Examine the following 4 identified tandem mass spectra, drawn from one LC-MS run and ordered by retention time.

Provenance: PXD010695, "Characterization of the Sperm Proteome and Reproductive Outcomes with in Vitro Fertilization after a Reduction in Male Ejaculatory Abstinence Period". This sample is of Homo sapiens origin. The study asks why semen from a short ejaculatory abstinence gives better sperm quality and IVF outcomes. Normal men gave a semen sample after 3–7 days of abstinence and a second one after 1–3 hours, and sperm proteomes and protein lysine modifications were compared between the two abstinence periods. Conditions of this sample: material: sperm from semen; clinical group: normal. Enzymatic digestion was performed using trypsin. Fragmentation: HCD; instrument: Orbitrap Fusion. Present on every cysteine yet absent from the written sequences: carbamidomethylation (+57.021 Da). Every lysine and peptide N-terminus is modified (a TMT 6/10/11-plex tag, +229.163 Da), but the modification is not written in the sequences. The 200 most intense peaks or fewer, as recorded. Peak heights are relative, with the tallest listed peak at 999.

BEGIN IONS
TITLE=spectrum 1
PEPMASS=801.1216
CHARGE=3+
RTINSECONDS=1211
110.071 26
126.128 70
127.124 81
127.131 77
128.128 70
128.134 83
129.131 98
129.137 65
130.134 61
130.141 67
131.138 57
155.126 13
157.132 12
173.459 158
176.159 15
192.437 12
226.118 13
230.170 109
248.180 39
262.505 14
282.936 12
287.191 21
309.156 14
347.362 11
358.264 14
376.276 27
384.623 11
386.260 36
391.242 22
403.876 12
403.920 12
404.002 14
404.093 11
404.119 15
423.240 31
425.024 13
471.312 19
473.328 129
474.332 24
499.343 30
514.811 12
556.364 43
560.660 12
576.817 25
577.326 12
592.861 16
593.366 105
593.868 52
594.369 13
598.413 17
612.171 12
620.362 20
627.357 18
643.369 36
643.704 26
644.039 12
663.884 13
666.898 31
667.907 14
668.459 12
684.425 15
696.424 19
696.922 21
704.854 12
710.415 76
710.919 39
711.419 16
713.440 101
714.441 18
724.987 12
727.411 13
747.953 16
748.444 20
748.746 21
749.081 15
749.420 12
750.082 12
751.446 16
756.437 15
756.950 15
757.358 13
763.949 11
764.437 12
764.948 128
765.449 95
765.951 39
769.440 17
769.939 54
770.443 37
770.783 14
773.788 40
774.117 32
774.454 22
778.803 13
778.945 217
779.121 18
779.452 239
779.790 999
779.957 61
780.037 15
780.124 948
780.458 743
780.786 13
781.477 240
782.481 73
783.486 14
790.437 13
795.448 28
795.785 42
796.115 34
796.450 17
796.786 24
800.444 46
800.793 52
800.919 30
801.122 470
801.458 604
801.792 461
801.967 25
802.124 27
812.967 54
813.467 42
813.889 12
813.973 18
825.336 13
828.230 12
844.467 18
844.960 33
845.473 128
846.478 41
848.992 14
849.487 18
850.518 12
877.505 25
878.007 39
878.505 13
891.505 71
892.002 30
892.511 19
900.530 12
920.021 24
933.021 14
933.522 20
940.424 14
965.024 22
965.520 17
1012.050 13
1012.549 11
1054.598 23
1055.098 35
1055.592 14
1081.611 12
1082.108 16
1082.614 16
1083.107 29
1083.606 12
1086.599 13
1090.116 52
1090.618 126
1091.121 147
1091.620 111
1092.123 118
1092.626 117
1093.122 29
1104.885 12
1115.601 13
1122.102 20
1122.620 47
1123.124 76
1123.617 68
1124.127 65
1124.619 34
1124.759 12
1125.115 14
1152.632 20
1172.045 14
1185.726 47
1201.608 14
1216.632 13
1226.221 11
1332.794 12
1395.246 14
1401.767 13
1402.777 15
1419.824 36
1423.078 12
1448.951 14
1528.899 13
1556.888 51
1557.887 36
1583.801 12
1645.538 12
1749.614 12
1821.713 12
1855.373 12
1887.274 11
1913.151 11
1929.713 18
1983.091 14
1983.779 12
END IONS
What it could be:
- GVIVDKDFSHPQM[Oxidation]PK | 0.99
Modifications: oxidation on M13
Theoretical neutral mass: 2400.3444 Da
Observed mass: 2400.343 Da
Assigned peaks:
  110.071 imm H
  126.128 reporter
  127.124 reporter
  127.131 reporter
  128.128 reporter
  128.134 reporter
  129.131 reporter
  129.137 reporter
  130.134 reporter
  130.141 reporter
  131.138 reporter
  230.170 intact tag
  287.191 b1
  358.264 a2
  376.276 y1
  386.260 b2
  391.242 y5-64(2+)
  423.240 y5(2+)
  473.328 y2
  474.332 y2 M+1
  499.343 b3
  556.364 y3-64
  593.366 b7(2+)
  593.868 b7(2+) M+1
  594.369 b7(2+) M+2
  598.413 b4
  620.362 y3
  666.898 b8(2+)
  684.425 y4-64
  710.415 b9(2+)
  710.919 b9(2+) M+1
  711.419 b9(2+) M+2
  713.440 b5
  714.441 b5 M+1
  769.939 b10-18(2+)
  770.443 b10-18(2+) M+1
  778.945 b10(2+)
  779.452 b10(2+) M+1
  779.790 prec-64(3+)
  779.957 b10(2+) M+2
  780.124 prec-64(3+) M+1
  780.458 prec-64(3+) M+2
  781.477 y5-64
  782.481 y5-64 M+1
  783.486 y5-64 M+2
  795.448 prec-17(3+)
  795.785 prec-17(3+) M+1
  796.115 prec-17(3+) M+2
  796.450 prec-17(3+) M+3
  801.122 prec(3+)
  801.458 prec(3+) M+1
  801.792 prec(3+) M+2
  802.124 prec(3+) M+3
  812.967 y10-64(2+)
  813.467 y10-64(2+) M+1
  813.973 y10-64(2+) M+2
  844.960 y10(2+)
  845.473 y5
  846.478 y5 M+1
  891.505 b12(2+)
  892.002 b12(2+) M+1
  892.511 b12(2+) M+2
  965.024 b13(2+)
  965.520 b13(2+) M+1
  1152.632 y8-64
  1185.726 b7
  1216.632 y8
  1332.794 b8
  1419.824 b9
  1556.888 b10
  1557.887 b10 M+1

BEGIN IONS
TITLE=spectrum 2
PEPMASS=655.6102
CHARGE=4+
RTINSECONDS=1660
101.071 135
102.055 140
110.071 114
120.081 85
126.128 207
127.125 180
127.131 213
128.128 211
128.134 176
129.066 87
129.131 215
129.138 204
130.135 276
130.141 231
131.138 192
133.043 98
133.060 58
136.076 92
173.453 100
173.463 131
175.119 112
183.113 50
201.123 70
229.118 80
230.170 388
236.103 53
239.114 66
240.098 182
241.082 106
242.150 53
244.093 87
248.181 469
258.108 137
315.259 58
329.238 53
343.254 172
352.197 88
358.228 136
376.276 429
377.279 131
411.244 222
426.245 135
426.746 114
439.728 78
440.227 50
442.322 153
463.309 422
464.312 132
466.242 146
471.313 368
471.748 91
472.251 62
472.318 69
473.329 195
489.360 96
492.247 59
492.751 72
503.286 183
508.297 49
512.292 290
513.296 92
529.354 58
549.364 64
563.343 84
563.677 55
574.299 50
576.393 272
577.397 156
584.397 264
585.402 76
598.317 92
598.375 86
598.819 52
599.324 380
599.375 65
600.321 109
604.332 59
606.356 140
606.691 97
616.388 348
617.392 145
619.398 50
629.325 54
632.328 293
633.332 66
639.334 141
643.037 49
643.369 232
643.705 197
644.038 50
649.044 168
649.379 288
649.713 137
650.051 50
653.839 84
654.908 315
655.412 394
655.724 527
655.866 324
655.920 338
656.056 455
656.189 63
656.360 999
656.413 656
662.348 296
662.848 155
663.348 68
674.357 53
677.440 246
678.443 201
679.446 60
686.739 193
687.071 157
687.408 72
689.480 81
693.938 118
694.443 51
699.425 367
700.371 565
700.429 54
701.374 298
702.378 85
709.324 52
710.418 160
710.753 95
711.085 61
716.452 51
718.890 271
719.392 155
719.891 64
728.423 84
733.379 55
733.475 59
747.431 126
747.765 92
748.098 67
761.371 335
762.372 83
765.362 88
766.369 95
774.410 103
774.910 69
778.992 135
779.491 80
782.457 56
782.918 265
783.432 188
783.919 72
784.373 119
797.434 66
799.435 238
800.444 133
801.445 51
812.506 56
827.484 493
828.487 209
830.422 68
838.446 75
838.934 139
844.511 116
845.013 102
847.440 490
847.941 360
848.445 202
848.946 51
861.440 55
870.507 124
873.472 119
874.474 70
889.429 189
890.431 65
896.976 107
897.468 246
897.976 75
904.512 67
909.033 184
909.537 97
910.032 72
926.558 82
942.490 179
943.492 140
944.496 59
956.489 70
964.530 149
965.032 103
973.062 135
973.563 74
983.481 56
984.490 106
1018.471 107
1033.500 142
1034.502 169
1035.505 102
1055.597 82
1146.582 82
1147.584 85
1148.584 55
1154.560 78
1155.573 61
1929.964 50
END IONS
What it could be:
- QLLDQVEQIQKEQDYQR | 0.99
Modifications: only the fixed ones
Theoretical neutral mass: 2618.4070 Da
Observed mass: 2618.412 Da
Assigned peaks:
  101.071 imm Q
  102.055 imm E
  126.128 reporter
  127.125 reporter
  127.131 reporter
  128.128 reporter
  128.134 reporter
  129.131 reporter
  129.138 reporter
  130.135 reporter
  130.141 reporter
  131.138 reporter
  136.076 imm Y
  175.119 y1
  230.170 intact tag
  358.228 b1
  466.242 y3
  471.313 b2
  472.318 b2 M+1
  584.397 b3
  585.402 b3 M+1
  598.317 y7(2+)
  598.819 y7(2+) M+1
  653.839 y8-17(2+)
  662.348 y8(2+)
  662.848 y8(2+) M+1
  663.348 y8(2+) M+2
  699.425 b4
  700.429 b4 M+1
  709.324 y5
  718.890 y9(2+)
  719.392 y9(2+) M+1
  719.891 y9(2+) M+2
  774.410 y10-17(2+)
  774.910 y10-17(2+) M+1
  782.918 y10(2+)
  827.484 b5
  828.487 b5 M+1
  838.934 y11-17(2+)
  847.440 y11(2+)
  847.941 y11(2+) M+1
  848.445 y11(2+) M+2
  848.946 y11(2+) M+3
  896.976 y12(2+)
  926.558 b6
  1055.597 b7

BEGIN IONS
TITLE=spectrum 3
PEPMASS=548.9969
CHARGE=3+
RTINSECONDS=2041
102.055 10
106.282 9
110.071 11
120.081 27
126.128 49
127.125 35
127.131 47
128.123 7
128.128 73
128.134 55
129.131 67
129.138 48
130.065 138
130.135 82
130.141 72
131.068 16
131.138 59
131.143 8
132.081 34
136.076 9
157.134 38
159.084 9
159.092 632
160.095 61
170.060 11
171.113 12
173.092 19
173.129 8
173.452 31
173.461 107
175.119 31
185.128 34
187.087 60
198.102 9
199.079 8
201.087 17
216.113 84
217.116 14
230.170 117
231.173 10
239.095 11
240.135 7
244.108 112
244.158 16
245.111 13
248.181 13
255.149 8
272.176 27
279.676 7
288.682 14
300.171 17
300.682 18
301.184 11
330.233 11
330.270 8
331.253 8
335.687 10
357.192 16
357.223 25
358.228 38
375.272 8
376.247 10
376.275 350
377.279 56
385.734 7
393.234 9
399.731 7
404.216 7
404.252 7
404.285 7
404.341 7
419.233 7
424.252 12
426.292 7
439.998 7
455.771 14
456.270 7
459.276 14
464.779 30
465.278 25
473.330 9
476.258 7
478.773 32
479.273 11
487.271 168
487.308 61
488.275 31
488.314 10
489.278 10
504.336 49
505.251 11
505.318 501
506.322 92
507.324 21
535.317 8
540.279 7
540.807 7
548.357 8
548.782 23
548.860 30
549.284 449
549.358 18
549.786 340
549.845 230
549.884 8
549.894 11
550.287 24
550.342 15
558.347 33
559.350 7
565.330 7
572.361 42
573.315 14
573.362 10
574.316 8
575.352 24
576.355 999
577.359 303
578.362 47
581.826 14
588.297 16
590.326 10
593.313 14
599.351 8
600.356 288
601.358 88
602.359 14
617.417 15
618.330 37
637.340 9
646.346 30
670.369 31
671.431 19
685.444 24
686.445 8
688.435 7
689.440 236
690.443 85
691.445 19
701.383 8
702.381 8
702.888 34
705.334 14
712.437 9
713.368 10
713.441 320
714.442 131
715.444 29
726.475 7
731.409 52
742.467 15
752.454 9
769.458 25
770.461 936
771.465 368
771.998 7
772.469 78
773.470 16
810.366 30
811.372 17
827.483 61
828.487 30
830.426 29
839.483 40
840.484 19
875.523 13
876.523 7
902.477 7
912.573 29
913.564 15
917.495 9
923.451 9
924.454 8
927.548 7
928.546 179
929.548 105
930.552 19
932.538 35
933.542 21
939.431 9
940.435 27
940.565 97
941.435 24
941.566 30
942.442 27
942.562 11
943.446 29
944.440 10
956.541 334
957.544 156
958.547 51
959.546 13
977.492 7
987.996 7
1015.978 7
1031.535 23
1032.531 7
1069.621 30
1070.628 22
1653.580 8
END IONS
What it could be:
- QELLGWLAEK | 0.99
Modifications: only the fixed ones
Theoretical neutral mass: 1643.9652 Da
Observed mass: 1643.969 Da
Assigned peaks:
  102.055 imm E
  126.128 reporter
  127.125 reporter
  127.131 reporter
  128.123 reporter
  128.128 reporter
  128.134 reporter
  129.131 reporter
  129.138 reporter
  130.135 reporter
  130.141 reporter
  131.138 reporter
  131.143 reporter
  157.134 internal LA-28
  159.092 imm W
  160.095 imm W M+1
  171.113 internal LG
  173.092 internal AE-28
  185.128 internal LA
  201.087 internal AE
  216.113 internal GW-28
  217.116 internal GW-28 M+1
  230.170 intact tag
  231.173 intact tag M+1
  244.108 internal GW
  244.158 y2-18(2+)
  245.111 internal GW M+1
  272.176 internal WL-28
  279.676 y3-18(2+)
  288.682 y3(2+)
  300.171 internal WL
  330.233 a1
  357.192 internal LGW
  358.228 b1
  376.275 y1
  377.279 y1 M+1
  459.276 a2
  487.271 b2
  487.308 y2-18
  488.275 b2 M+1
  488.314 y2-18 M+1
  489.278 b2 M+2
  505.318 y2
  506.322 y2 M+1
  507.324 y2 M+2
  558.347 y3-18
  559.350 y3-18 M+1
  572.361 a3
  573.362 a3 M+1
  576.355 y3
  577.359 y3 M+1
  578.362 y3 M+2
  600.356 b3
  601.358 b3 M+1
  602.359 b3 M+2
  671.431 y4-18
  685.444 a4
  686.445 a4 M+1
  689.440 y4
  690.443 y4 M+1
  691.445 y4 M+2
  713.441 b4
  714.442 b4 M+1
  715.444 b4 M+2
  742.467 a5
  752.454 b5-18
  770.461 b5
  771.465 b5 M+1
  772.469 b5 M+2
  773.470 b5 M+3
  875.523 y5
  876.523 y5 M+1
  928.546 a6
  929.548 a6 M+1
  930.552 a6 M+2
  932.538 y6
  933.542 y6 M+1
  956.541 b6
  957.544 b6 M+1
  958.547 b6 M+2
  959.546 b6 M+3
  1069.621 b7
  1070.628 b7 M+1
Likely interfering peptide: WGDIEFPPPFGR (3+, m/z 549.62): y1 175.119, y4 476.258, y5 573.315, b3 588.297, y6 670.369, b4 701.383, b5 830.426, b6 977.492

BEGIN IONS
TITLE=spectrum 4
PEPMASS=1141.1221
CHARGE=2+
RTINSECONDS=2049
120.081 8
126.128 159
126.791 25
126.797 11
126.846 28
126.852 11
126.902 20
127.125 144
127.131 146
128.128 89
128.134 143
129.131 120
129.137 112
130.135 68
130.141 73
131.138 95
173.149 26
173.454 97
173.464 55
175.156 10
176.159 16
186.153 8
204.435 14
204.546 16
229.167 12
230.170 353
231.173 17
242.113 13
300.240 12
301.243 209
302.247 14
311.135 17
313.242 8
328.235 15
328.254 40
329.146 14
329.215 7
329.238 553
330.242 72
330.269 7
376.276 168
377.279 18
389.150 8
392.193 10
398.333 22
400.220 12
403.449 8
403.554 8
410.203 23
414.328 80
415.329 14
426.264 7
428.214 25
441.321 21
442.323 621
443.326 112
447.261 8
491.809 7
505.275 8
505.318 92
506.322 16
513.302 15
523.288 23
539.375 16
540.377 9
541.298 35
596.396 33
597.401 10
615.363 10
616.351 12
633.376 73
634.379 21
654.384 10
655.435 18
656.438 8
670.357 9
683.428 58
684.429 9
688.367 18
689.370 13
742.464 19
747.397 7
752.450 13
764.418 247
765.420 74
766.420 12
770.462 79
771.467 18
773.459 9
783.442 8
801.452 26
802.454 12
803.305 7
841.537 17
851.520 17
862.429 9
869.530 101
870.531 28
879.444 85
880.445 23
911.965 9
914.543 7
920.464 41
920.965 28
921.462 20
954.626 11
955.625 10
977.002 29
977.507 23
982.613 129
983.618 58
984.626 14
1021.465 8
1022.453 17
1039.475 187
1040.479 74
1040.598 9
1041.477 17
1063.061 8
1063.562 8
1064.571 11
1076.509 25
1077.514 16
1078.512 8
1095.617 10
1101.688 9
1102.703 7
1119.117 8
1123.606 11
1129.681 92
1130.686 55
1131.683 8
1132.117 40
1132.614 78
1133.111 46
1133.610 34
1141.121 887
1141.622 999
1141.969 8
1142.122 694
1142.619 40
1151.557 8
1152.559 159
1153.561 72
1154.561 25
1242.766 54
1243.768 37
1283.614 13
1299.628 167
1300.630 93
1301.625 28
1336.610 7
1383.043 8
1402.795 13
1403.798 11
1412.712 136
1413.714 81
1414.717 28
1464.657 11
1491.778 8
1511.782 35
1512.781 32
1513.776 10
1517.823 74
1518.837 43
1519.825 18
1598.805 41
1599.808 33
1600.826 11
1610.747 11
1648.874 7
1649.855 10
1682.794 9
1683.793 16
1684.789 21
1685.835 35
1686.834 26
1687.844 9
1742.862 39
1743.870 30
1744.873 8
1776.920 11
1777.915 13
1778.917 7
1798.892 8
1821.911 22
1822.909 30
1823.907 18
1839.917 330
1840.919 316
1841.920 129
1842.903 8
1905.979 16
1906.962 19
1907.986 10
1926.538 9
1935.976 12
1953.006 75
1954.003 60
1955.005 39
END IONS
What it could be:
- VLPGSSVLFLCDMQEK | 0.99
Modifications: only the fixed ones
Theoretical neutral mass: 2280.2264 Da
Observed mass: 2280.230 Da
Assigned peaks:
  120.081 imm F
  126.128 reporter
  127.125 reporter
  127.131 reporter
  128.128 reporter
  128.134 reporter
  129.131 reporter
  129.137 reporter
  130.135 reporter
  130.141 reporter
  131.138 reporter
  230.170 intact tag
  231.173 intact tag M+1
  242.113 internal PGS
  301.243 a1
  302.247 a1 M+1
  329.146 internal PGSS
  329.238 b1
  330.242 b1 M+1
  376.276 y1
  377.279 y1 M+1
  389.150 internal LCD
  414.328 a2
  415.329 a2 M+1
  428.214 internal PGSSV
  442.323 b2
  443.326 b2 M+1
  447.261 internal SVLF
  505.318 y2
  506.322 y2 M+1
  539.375 b3
  540.377 b3 M+1
  541.298 internal PGSSVL
  596.396 b4
  597.401 b4 M+1
  615.363 y3-18
  616.351 y3-17
  633.376 y3
  634.379 y3 M+1
  655.435 a5
  656.438 a5 M+1
  683.428 b5
  684.429 b5 M+1
  742.464 a6
  747.397 y4-17
  752.450 b6-18
  764.418 y4
  765.420 y4 M+1
  766.420 y4 M+2
  770.462 b6
  771.467 b6 M+1
  841.537 a7
  851.520 b7-18
  869.530 b7
  870.531 b7 M+1
  879.444 y5
  880.445 y5 M+1
  920.464 y14(2+)
  920.965 y14(2+) M+1
  921.462 y14(2+) M+2
  977.002 y15(2+)
  977.507 y15(2+) M+1
  982.613 b8
  983.618 b8 M+1
  984.626 b8 M+2
  1021.465 y6-18
  1022.453 y6-17
  1039.475 y6
  1040.479 y6 M+1
  1041.477 y6 M+2
  1101.688 a9
  1129.681 b9
  1130.686 b9 M+1
  1131.683 b9 M+2
  1132.117 prec-18(2+)
  1132.614 prec-17(2+)
  1133.111 prec-17(2+) M+1
  1133.610 prec-17(2+) M+2
  1141.121 prec(2+)
  1141.622 prec(2+) M+1
  1142.122 prec(2+) M+2
  1142.619 prec(2+) M+3
  1152.559 y7
  1153.561 y7 M+1
  1154.561 y7 M+2
  1242.766 b10
  1243.768 b10 M+1
  1299.628 y8
  1300.630 y8 M+1
  1301.625 y8 M+2
  1402.795 b11
  1403.798 b11 M+1
  1412.712 y9
  1413.714 y9 M+1
  1414.717 y9 M+2
  1511.782 y10
  1512.781 y10 M+1
  1513.776 y10 M+2
  1517.823 b12
  1518.837 b12 M+1
  1598.805 y11
  1599.808 y11 M+1
  1648.874 b13
  1685.835 y12
  1686.834 y12 M+1
  1687.844 y12 M+2
  1742.862 y13
  1743.870 y13 M+1
  1744.873 y13 M+2
  1776.920 b14
  1777.915 b14 M+1
  1778.917 b14 M+2
  1821.911 y14-18
  1822.909 y14-18 M+1
  1823.907 y14-18 M+2
  1839.917 y14
  1840.919 y14 M+1
  1841.920 y14 M+2
  1905.979 b15
  1935.976 y15-17
  1953.006 y15
  1954.003 y15 M+1
  1955.005 y15 M+2